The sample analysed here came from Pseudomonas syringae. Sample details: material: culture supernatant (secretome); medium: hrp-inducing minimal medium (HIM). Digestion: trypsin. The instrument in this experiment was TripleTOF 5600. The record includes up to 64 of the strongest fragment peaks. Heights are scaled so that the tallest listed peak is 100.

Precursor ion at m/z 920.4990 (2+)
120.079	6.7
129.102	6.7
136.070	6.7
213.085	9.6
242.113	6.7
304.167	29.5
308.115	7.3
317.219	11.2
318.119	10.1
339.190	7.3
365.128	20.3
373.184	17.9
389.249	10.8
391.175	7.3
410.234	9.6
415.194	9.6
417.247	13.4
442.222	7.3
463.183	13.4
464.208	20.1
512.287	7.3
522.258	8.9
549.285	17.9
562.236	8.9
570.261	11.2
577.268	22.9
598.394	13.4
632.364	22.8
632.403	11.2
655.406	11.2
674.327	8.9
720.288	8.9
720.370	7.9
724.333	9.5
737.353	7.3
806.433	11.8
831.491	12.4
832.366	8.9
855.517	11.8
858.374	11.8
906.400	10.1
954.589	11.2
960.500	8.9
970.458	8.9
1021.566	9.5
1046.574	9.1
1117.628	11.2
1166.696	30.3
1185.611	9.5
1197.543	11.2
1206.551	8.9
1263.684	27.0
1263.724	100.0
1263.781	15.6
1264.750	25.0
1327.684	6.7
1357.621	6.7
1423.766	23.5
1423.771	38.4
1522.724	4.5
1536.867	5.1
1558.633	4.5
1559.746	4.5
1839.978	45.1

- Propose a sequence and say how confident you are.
  1) GFVIC(+57.02)PPDVSLGPAIVAK [very likely, 90%]

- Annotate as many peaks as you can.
  y13 at 1263.724, y12 at 1166.696, b3 at 304.167, y14 at 1423.766, y13++ at 632.364, b4 at 417.247, y6 at 598.394, y9 at 855.517, y7 at 655.406, y3 at 317.219, y10 at 954.589, b11 at 1185.611, b6 at 674.327, y1-H2O at 129.102, F immonium at 120.079, y15 at 1536.867

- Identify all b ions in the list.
  b3, b4, b6 and b11.

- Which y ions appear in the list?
  y3, y6, y7, y9, y10, y12, y13, y14 and y15.

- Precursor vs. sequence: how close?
  A theoretical m/z of 920.5055 puts the error at -7.1 ppm.